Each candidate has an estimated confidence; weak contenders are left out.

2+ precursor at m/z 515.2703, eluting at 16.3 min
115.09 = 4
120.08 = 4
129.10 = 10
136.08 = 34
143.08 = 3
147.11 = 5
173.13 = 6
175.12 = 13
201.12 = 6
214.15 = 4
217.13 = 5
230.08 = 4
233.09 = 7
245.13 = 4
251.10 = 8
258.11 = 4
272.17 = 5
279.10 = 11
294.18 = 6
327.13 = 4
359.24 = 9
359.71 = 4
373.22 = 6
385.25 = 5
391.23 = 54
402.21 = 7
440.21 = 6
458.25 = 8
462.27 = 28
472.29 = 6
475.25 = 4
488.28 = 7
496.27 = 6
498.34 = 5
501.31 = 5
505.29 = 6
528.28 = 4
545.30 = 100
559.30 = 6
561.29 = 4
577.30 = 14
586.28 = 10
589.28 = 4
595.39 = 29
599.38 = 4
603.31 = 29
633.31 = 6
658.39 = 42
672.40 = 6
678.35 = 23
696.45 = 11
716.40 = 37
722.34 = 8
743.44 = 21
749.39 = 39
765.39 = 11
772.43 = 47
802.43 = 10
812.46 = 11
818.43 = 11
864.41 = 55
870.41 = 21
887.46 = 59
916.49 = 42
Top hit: AADNLGELAR
ID confidence: very high, 99%
PTMs: none; Matched intensity: 30%; Backbone bonds with an ion: 7 of 9; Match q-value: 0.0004; Neutral mass: 1028.526 Da; Order not fixed by the main ion series: L8-A9
Peak annotations: y1 +R at 175.12 | y3 +LA at 359.24 | y4 +E at 488.28 | y5 +G at 545.30 | y6 +L at 658.39 | y7 +N at 772.43 | y8 +D at 887.46 | b2 +AA at 143.08 | b3 +D at 258.11 | y5-NH3 at 528.28 | a2 at 115.09

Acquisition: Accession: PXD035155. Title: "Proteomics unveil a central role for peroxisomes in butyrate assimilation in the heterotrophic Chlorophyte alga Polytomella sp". The origin of the sample is Polytomella sp. SAG 198.80. The sample: strain: SAG 198.80; material: cells; medium: HAP medium with acetate (1 gC/L); time: exponential growth phase. Digest: trypsin. The instrument used was Q Exactive HF.